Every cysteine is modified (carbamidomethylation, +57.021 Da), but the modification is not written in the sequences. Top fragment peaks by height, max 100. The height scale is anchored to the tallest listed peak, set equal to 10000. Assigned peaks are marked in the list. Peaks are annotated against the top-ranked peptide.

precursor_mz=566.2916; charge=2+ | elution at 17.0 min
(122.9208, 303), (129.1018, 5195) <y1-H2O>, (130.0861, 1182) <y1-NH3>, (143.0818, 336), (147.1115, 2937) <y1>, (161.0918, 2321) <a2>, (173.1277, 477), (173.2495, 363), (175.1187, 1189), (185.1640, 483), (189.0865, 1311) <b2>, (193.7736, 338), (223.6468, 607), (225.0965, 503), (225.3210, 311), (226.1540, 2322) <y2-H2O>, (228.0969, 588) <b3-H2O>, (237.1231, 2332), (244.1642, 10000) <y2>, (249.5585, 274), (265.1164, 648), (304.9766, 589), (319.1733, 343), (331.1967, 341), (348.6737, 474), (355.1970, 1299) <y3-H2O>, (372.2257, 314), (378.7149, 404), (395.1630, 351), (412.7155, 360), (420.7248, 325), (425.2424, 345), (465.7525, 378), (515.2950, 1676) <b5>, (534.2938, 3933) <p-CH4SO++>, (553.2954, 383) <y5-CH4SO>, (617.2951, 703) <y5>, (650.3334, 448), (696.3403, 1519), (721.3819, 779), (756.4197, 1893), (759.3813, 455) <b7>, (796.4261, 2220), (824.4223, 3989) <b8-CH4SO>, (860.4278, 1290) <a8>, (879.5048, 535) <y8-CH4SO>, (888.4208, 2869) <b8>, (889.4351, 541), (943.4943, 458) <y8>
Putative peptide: TSGLRPM[Oxidation]EPK (high, 99%)
Modified residues: oxidation on M7 | Error: -6.0 ppm | Share of listed intensity explained: 69% | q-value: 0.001 | From protein: Glycylpeptide N-tetradecanoyltransferase 2 (Nmt2, O70311) | Position in protein: 368-377 | Observed mass: 1130.569 Da | Order taken from the database: T1-S2, G3-R5, P6-M7

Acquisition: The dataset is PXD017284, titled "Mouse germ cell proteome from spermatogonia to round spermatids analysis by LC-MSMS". This one is from Mus musculus. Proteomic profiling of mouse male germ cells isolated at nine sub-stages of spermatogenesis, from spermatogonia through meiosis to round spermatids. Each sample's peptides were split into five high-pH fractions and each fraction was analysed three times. Conditions of this sample: material: male germ cells; fraction: fraction 3. Digestion of the proteins employed trypsin. Peptides were fragmented with HCD and the spectra were recorded on Q Exactive HF.